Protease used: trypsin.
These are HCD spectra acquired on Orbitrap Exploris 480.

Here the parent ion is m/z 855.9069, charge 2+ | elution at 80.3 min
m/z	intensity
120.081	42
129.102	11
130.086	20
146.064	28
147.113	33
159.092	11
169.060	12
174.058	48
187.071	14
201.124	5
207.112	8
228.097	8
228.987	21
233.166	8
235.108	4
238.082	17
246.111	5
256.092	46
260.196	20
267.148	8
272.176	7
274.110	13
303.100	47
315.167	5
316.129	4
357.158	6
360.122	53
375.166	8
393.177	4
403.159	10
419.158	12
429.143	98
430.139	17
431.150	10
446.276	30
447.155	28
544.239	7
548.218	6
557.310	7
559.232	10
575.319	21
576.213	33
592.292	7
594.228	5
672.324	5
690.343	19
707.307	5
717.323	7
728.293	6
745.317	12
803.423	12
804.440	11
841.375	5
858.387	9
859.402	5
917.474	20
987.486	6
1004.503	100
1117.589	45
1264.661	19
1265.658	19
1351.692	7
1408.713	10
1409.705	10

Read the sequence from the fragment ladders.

Precursor (2+) at m/z 855.9069: neutral mass 1709.799 Da.

y ions: C-terminus first, starting mass water plus a proton (19.018):
y1 147.113: +128.095 = K
y2 260.196: +113.083 = L/I
y3 446.276: +186.080 = W
y4 575.319: +129.043 = E
y5 690.343: +115.024 = D
y6 803.423: +113.080 = L/I
y7 917.474: +114.051 = N
y8 1004.503: +87.029 = S
y9 1117.589: +113.086 = L/I
y10 1264.661: +147.072 = F
y11 1351.692: +87.031 = S
y12 1408.713: +57.021 = G
MH+ minus the last y ion: 302.09 = an open gap

b ladder from the N-terminus, baseline proton = 1.007:
b1 174.058: +173.051 = M with the terminal +42.01
b2 303.100: +129.042 = E
b3 360.122: +57.022 = G
b4 447.155: +87.033 = S
b5 594.228: +147.073 = F
b6 707.307: +113.079 = L/I

Matched to [+42.0106]-MEGSFISNLDEWIK, 1709.797 Da calc. Note that the steps do not separate L from I.

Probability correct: 0.99
Fragment ions: y1 = 147.11 | y2 = 260.20 | y3 = 446.28 | y4 = 575.32 | y5 = 690.34 | y6 = 803.42 | y7 = 917.47 | y8 = 1004.50 | y9 = 1117.59 | y10 = 1264.66 | y11 = 1351.69 | y12 = 1408.71 | b1 = 174.06 | b2 = 303.10 | b3 = 360.12 | b4 = 447.16 | b5 = 594.23 | b6 = 707.31 | y1-18 = 129.10 | y1-17 = 130.09 | y4-18 = 557.31 | y8-17 = 987.49 | b4-18 = 429.14 | b5-18 = 576.21 | a1 = 146.06 | a4 = 419.16 | internal EG-18 = 169.06 | internal EG = 187.07 | internal IS = 201.12 | internal SF-28 = 207.11 | internal SF = 235.11 | internal ISN = 315.17 | internal EW = 316.13 | internal LDEW = 544.24 | immonium F = 120.08 | immonium W = 159.09 | y10 M+1 = 1265.66 | y12 M+1 = 1409.71